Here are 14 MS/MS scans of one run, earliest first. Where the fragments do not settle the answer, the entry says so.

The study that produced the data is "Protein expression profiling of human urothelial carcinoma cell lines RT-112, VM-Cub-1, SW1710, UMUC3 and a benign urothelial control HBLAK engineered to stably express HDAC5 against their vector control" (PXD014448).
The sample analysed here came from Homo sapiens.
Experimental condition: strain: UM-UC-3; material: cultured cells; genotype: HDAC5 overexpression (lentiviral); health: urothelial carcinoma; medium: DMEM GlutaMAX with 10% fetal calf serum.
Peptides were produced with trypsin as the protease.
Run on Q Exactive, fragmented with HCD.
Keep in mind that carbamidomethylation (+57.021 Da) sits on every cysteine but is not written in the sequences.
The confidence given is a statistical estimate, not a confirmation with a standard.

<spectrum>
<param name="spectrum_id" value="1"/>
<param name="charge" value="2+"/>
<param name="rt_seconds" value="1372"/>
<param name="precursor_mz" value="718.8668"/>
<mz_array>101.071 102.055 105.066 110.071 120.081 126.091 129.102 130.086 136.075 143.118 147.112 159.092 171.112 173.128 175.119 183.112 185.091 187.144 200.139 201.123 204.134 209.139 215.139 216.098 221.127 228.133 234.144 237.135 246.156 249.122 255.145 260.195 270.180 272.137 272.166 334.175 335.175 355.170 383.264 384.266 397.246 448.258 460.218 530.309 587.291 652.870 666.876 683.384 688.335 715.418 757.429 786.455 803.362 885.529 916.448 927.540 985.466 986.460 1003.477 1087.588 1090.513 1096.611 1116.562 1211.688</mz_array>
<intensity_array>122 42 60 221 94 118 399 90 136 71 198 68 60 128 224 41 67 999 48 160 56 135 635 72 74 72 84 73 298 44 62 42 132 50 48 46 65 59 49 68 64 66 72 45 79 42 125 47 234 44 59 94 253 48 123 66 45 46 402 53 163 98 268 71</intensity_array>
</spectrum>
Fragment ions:
| m/z | ion |
|---|---|
| 101.071 | immonium Q |
| 102.055 | immonium E |
| 129.102 | y1-H2O |
| 130.086 | y1-NH3 |
| 136.075 | immonium Y |
| 147.112 | y1 |
| 234.144 | y2 |
| 683.384 | b6 |
| 1090.513 | b9 |
Best candidate: RVEGIQYEDISK
Chance of being right: 0.65
Alternatives: PFCQLEITLMGK (confidence 0.10)

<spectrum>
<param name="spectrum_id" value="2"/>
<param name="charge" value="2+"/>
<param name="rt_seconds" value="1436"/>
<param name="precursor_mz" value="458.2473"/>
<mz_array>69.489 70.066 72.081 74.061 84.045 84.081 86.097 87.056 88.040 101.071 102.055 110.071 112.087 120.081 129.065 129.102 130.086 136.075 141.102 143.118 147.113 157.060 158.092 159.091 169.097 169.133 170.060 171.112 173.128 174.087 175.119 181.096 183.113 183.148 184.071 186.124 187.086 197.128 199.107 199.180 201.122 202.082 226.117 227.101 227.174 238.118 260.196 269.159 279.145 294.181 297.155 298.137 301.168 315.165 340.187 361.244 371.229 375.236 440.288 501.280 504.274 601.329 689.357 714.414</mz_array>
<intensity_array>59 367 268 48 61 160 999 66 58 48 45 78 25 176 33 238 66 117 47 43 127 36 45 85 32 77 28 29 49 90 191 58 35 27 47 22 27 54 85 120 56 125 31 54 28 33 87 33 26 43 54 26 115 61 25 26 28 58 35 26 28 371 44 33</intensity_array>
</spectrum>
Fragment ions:
| m/z | ion |
|---|---|
| 70.066 | immonium P |
| 84.045 | immonium E-H2O |
| 86.097 | immonium L/I |
| 87.056 | a1 |
| 102.055 | immonium E |
| 112.087 | immonium R-NH3 |
| 158.092 | y1-NH3 |
| 173.128 | int. SL-CO |
| 174.087 | a2 |
| 175.119 | y1 |
| 183.113 | int. SL-H2O |
| 184.071 | b2-H2O |
| 199.107 | int. PE-CO |
| 201.122 | int. SL |
| 202.082 | b2 |
| 227.101 | int. PE |
| 297.155 | b3-H2O |
| 298.137 | b3-NH3 |
| 301.168 | y5(2+) |
| 315.165 | b3 |
| 340.187 | int. LPE |
| 375.236 | y3 |
| 504.274 | y4 |
| 601.329 | y5 |
| 714.414 | y6 |
Best candidate: NSLPELSR
Chance of being right: 0.99

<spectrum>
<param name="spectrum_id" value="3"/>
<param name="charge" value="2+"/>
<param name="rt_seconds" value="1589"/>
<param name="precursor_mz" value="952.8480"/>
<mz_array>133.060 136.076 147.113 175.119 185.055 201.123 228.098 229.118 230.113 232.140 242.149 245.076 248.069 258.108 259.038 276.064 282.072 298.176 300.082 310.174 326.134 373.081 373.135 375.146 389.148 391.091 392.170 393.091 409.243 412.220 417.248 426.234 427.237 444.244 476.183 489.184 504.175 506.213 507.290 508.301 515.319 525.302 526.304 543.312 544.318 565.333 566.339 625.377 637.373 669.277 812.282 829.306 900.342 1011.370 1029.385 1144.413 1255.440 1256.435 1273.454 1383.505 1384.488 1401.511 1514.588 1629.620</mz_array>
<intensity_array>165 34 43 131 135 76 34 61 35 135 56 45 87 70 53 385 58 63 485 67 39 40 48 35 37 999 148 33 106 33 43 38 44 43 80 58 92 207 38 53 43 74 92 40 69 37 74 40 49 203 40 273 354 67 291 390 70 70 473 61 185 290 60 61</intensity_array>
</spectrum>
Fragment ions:
| m/z | ion |
|---|---|
| 136.076 | immonium Y |
| 175.119 | y1 |
| 201.123 | int. DL-CO |
| 229.118 | int. DL |
| 230.113 | int. QE-CO |
| 232.140 | y2 |
| 242.149 | int. LQ |
| 245.076 | int. ED |
| 248.069 | a2 |
| 258.108 | int. QE |
| 276.064 | b2 |
| 373.081 | b3-H2O |
| 373.135 | int. QED |
| 375.146 | y3-NH3 |
| 389.148 | int. CDL |
| 391.091 | b3 |
| 392.170 | y3 |
| 476.183 | a4 |
| 489.184 | y4-NH3 |
| 504.175 | b4 |
| 506.213 | y4 |
| 669.277 | y5 |
| 812.282 | y6-NH3 |
| 829.306 | y6 |
| 900.342 | y7 |
| 1011.370 | y8-H2O |
| 1029.385 | y8 |
| 1144.413 | y9 |
| 1255.440 | y10-H2O |
| 1256.435 | y10-NH3 |
| 1273.454 | y10 |
| 1383.505 | y11-H2O |
| 1384.488 | y11-NH3 |
| 1401.511 | y11 |
| 1514.588 | y12 |
| 1629.620 | y13 |
Best candidate: DCDLQEDEACYNCGR
Chance of being right: 0.99

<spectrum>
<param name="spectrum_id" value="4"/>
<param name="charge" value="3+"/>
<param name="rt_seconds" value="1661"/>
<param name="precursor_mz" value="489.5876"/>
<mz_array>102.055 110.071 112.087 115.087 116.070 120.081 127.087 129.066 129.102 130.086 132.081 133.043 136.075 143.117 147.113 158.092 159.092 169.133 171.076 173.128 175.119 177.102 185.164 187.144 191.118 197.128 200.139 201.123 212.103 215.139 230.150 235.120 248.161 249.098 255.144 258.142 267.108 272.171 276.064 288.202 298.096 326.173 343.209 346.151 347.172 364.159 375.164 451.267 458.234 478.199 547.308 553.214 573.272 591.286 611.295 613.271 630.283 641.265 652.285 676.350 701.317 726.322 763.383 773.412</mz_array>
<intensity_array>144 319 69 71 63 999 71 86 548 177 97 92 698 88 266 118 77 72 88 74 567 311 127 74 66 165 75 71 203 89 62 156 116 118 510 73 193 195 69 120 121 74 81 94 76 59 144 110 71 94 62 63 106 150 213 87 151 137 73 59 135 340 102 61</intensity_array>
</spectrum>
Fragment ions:
| m/z | ion |
|---|---|
| 102.055 | immonium E |
| 110.071 | immonium H |
| 116.070 | y2-NH3(2+) |
| 129.102 | y1-H2O |
| 130.086 | y1-NH3 |
| 147.113 | y1 |
| 201.123 | y4-NH3(2+) |
| 230.150 | y2-H2O |
| 235.120 | b2 |
| 248.161 | y2 |
| 346.151 | b3-H2O |
| 364.159 | b3 |
| 547.308 | y5 |
| 573.272 | b5-H2O |
| 591.286 | b5 |
| 676.350 | y6 |
| 763.383 | y7 |
Best candidate: HPELNISEEGITK
Chance of being right: 0.99

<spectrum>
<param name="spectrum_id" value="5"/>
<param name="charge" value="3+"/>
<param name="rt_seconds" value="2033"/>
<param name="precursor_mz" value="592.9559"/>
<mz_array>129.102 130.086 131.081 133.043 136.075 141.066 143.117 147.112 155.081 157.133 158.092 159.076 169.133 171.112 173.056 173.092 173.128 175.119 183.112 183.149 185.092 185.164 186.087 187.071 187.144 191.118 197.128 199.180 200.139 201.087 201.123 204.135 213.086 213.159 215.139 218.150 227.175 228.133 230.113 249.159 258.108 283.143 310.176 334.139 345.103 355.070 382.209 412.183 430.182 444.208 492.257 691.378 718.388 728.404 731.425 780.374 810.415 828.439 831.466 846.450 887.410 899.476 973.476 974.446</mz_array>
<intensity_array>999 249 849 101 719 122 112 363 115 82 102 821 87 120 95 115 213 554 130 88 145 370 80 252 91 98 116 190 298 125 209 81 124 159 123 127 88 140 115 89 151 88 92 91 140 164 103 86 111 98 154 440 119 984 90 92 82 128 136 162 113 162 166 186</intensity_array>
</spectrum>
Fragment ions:
| m/z | ion |
|---|---|
| 129.102 | y1-H2O |
| 130.086 | y1-NH3 |
| 131.081 | a2 |
| 136.075 | immonium Y |
| 141.066 | b2-H2O |
| 147.112 | y1 |
| 159.076 | b2 |
| 230.113 | b3 |
| 258.108 | int. AAD |
| 310.176 | y2 |
| 382.209 | int. PVNA |
| 691.378 | y6 |
| 828.439 | y7 |
| 899.476 | y8 |
Best candidate: SAADAEGYLAHPVNAYK
Chance of being right: 0.90

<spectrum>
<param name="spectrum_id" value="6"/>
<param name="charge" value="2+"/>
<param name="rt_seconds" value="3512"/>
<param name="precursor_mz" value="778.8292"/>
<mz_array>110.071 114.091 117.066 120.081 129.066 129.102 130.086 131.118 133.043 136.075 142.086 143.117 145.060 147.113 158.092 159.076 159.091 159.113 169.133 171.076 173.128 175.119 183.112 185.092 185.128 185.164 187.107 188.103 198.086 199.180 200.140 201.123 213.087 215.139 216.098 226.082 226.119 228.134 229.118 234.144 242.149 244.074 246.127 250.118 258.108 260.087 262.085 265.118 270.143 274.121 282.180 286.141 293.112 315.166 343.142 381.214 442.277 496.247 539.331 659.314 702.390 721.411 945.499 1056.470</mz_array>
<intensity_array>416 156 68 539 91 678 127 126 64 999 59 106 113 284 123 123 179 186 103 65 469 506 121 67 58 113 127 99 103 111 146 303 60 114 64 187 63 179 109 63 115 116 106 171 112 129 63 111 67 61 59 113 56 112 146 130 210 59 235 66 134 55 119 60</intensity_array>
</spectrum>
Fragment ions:
| m/z | ion |
|---|---|
| 120.081 | immonium F |
| 129.102 | y1-H2O |
| 130.086 | y1-NH3 |
| 136.075 | immonium Y |
| 147.113 | y1 |
| 216.098 | a2 |
| 226.082 | b2-H2O |
| 234.144 | y2 |
| 381.214 | y3 |
| 496.247 | y4 |
Best candidate: ENNYTYEFDFSK
Chance of being right: 0.90

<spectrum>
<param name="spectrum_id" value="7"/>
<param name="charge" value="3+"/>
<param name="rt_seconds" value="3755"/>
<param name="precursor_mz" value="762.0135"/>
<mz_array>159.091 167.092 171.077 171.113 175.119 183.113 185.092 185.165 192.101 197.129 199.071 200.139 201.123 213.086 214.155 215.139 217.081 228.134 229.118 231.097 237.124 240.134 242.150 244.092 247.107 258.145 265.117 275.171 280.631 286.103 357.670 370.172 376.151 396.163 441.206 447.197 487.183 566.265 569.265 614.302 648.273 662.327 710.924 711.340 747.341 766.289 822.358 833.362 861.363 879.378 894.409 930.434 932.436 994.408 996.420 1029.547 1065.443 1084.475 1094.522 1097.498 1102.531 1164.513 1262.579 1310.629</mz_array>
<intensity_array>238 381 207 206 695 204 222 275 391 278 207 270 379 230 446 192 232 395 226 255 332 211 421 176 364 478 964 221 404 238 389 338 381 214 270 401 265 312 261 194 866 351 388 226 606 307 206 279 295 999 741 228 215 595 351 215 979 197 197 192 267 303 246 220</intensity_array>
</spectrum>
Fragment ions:
| m/z | ion |
|---|---|
| 244.092 | int. ADG |
| 258.145 | y2-NH3 |
| 265.117 | a2 |
| 275.171 | y2 |
| 376.151 | b3-H2O |
| 662.327 | y5 |
| 766.289 | b6 |
| 822.358 | y6 |
| 861.363 | b7-H2O |
| 879.378 | b7 |
| 994.408 | y8 |
| 1065.443 | y9 |
| 1164.513 | y10 |
Best candidate: EYTEENIQLVADGCCNLQK
Chance of being right: 0.90

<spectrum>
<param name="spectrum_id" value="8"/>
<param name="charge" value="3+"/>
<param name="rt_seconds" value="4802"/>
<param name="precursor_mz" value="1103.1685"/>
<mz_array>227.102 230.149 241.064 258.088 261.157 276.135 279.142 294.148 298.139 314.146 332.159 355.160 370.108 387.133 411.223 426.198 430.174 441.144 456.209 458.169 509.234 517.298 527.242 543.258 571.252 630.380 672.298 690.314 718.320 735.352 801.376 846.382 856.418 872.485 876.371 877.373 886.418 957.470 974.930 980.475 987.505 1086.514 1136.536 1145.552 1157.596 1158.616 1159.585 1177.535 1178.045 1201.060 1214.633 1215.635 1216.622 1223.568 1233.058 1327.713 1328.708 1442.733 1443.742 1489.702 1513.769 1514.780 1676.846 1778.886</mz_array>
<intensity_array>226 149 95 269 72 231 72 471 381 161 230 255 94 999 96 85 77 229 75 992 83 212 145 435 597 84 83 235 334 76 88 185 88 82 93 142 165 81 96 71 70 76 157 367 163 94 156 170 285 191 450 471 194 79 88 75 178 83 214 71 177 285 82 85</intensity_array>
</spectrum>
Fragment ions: nothing assigned
Best candidate: unassigned

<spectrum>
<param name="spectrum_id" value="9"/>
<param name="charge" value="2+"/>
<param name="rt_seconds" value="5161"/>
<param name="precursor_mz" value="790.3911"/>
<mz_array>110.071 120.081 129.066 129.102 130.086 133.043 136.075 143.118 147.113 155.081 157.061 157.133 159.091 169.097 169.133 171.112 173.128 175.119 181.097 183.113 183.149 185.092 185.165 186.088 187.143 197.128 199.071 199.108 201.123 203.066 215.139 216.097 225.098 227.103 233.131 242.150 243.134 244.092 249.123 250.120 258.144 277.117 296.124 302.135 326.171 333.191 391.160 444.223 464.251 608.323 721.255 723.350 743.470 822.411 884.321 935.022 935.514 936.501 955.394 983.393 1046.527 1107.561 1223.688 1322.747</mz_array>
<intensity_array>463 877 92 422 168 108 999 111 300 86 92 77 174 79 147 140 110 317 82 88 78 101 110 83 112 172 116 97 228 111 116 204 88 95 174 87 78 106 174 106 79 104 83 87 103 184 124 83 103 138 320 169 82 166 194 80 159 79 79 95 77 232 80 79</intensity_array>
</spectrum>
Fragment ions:
| m/z | ion |
|---|---|
| 120.081 | immonium F |
| 129.102 | y1-H2O |
| 130.086 | y1-NH3 |
| 147.113 | y1 |
| 159.091 | immonium W |
| 203.066 | b2 |
| 302.135 | b3 |
| 333.191 | y2 |
| 391.160 | int. DFQ |
| 444.223 | y3-NH3 |
| 608.323 | y4 |
| 723.350 | y5 |
| 822.411 | y6 |
| 935.514 | y7 |
| 1046.527 | y8-NH3 |
Best candidate: SDVTNQLVDFQWK
Chance of being right: 0.99

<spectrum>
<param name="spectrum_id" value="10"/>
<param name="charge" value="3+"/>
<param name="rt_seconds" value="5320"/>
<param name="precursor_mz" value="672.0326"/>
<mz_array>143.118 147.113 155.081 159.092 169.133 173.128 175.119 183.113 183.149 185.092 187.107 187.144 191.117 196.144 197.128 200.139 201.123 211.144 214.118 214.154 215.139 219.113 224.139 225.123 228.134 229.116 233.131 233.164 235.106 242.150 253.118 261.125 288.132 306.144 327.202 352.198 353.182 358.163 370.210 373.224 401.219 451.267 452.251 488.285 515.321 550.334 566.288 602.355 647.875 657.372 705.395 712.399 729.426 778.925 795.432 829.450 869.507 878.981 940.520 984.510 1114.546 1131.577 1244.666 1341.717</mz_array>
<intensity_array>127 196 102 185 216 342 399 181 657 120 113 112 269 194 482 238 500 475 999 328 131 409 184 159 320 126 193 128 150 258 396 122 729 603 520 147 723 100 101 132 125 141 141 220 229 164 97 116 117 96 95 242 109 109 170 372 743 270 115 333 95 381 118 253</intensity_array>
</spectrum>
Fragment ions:
| m/z | ion |
|---|---|
| 143.118 | a2 |
| 175.119 | y1 |
| 353.182 | y5(2+) |
| 712.399 | b14(2+) |
| 829.450 | y14(2+) |
| 878.981 | y15(2+) |
Best candidate: LGSVSLIPLRGSENEMRR
Chance of being right: 0.75

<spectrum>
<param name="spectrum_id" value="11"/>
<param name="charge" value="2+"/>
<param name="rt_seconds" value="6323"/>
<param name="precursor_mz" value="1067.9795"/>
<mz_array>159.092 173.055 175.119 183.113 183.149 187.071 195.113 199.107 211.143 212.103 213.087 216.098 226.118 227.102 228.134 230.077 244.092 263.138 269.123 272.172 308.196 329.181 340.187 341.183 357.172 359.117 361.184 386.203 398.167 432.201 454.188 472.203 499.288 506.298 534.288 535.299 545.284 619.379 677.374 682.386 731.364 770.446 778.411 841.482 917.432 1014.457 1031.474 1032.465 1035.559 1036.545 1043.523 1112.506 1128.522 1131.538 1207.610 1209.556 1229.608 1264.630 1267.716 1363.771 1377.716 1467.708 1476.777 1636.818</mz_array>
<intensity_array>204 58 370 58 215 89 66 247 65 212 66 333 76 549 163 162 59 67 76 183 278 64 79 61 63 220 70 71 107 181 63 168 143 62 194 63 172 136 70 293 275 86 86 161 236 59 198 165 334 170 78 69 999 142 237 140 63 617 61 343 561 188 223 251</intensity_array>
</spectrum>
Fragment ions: nothing assigned
Best candidate: no peptide assigned

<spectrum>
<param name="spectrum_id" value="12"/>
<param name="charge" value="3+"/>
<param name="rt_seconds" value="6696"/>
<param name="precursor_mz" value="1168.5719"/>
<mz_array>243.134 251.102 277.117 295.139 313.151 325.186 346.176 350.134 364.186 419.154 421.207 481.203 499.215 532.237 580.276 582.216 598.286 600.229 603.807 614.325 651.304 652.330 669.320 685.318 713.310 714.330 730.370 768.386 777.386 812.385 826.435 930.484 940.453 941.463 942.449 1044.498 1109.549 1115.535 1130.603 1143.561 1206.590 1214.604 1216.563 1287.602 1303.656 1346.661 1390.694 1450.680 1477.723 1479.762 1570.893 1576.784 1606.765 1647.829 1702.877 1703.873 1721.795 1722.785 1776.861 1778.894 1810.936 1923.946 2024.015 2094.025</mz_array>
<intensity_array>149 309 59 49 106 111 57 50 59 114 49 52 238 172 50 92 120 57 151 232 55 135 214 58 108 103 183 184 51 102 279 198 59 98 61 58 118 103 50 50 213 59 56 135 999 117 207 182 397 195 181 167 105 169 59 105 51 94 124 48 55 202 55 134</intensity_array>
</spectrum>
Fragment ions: nothing assigned
Best candidate: unidentified

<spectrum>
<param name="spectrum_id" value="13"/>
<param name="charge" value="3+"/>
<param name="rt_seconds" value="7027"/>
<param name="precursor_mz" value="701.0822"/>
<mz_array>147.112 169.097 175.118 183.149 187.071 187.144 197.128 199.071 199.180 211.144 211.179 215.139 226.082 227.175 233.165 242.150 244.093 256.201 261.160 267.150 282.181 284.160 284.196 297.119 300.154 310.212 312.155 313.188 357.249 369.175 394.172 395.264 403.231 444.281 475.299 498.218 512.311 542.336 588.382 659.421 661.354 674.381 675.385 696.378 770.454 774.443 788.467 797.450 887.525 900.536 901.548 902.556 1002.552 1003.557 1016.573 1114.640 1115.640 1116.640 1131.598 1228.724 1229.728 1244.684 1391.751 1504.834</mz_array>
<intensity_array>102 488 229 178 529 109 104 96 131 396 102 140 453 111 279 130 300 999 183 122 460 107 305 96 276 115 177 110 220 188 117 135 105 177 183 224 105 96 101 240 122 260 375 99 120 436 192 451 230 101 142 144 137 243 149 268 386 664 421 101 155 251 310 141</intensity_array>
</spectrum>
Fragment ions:
| m/z | ion |
|---|---|
| 147.112 | y1 |
| 187.144 | a2 |
| 197.128 | b2-H2O |
| 215.139 | b2 |
| 284.160 | b3-H2O |
| 770.454 | y16(2+) |
| 900.536 | y18(2+) |
| 1114.640 | y11 |
Best candidate: LTSFIGAIAIGDLVKSTLGPK
Chance of being right: 0.90

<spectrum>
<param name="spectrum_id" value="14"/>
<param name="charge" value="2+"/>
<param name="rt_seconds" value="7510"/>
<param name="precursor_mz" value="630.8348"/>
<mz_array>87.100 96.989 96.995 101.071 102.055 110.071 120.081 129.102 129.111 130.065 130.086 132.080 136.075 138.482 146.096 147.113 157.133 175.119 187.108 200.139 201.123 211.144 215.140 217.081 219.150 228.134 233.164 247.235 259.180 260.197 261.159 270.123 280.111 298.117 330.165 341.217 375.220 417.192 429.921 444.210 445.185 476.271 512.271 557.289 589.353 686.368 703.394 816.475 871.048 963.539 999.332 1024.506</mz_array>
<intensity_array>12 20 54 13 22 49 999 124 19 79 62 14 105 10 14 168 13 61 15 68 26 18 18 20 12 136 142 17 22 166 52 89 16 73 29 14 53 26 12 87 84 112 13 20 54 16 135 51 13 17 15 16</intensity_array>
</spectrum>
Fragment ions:
| m/z | ion |
|---|---|
| 101.071 | immonium Q |
| 120.081 | immonium F |
| 129.102 | y1-H2O |
| 130.086 | y1-NH3 |
| 147.113 | y1 |
| 200.139 | int. IN-CO |
| 215.140 | int. IT |
| 217.081 | int. TD |
| 228.134 | int. IN |
| 233.164 | int. FI-CO |
| 260.197 | y2 |
| 261.159 | int. FI |
| 270.123 | a2 |
| 280.111 | b2-H2O |
| 298.117 | b2 |
| 330.165 | int. ITD |
| 341.217 | int. INI |
| 375.220 | y3 |
| 417.192 | a3 |
| 444.210 | int. NITD |
| 445.185 | b3 |
| 476.271 | y4 |
| 589.353 | y5 |
| 686.368 | y6-NH3 |
| 703.394 | y6 |
| 816.475 | y7 |
| 963.539 | y8 |
Best candidate: (pyro)-QWFINITDIK
Chance of being right: 0.99